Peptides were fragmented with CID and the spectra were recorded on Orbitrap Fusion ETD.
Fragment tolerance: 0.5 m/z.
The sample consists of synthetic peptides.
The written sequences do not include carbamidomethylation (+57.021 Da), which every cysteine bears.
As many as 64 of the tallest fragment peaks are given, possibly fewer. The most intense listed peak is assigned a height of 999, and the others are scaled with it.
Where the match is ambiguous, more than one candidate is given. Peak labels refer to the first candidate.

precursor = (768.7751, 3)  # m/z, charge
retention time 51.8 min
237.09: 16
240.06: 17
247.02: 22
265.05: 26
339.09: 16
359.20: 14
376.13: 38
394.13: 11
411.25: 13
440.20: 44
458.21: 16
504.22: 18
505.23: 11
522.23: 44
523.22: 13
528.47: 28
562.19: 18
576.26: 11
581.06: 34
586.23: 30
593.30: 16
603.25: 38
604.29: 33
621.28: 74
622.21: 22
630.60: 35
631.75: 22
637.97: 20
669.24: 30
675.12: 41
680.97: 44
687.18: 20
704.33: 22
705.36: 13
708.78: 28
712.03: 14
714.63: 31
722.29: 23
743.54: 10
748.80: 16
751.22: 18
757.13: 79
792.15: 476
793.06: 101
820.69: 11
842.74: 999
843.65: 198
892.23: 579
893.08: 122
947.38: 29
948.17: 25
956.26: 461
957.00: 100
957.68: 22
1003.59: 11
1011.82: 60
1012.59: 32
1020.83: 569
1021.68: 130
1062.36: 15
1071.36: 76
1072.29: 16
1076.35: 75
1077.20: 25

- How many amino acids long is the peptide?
  The peptide is 19 residues long.

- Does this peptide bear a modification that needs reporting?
  No modification to report.

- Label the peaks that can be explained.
  581.06 y9 2+
630.60 y10 2+ +V
792.15 y13 2+ +PLL
842.74 y14 2+ +T
892.23 y15 2+ +V
956.26 y16 2+ +Q
1020.83 y17 2+ +E
1071.36 y18 2+ +T
265.05 b2 +YT
522.23 b4 +EQ
621.28 b5 +V
722.29 b6 +T
247.02 b2-H2O
376.13 b3-H2O
603.25 b5-H2O
704.33 b6-H2O
523.22 b4 13C
622.21 b5 13C

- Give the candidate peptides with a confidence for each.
  YTEQVTPLLVYAQRQLLLR
Probability: 99%

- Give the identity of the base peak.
  m/z 842.74 is labelled y14 2+, which refers to the last 14 residues (TPLLVYAQRQLLLR), charge 2+.

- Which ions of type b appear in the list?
  b2, b4, b5 and b6.

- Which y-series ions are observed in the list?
  y9, y10, y13, y14, y15, y16, y17 and y18.